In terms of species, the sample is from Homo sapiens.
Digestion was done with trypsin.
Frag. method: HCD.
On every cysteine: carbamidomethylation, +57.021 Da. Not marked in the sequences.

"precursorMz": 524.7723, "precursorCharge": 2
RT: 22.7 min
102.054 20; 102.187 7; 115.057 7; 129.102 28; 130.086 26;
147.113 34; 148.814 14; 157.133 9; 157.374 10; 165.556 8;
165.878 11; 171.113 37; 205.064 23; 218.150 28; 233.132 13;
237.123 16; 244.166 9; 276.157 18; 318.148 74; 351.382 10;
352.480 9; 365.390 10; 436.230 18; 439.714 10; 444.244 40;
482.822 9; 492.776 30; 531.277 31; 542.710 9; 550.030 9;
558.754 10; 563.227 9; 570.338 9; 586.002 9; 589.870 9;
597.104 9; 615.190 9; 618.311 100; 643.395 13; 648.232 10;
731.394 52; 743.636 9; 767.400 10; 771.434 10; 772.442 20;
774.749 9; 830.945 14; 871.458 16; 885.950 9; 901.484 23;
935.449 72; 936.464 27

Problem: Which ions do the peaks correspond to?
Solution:
147.113	y1
218.150	y2
444.244	y4
531.277	y5
618.311	y6
731.394	y7
439.714	y8++
935.449	y9
171.113	b2
318.148	b3
129.102	y1-H2O
130.086	y1-NH3
205.064	internal GM[Oxidation]
102.054	immonium E

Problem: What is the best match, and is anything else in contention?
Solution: LGM[Oxidation]ISSPEAK (confidence 0.99)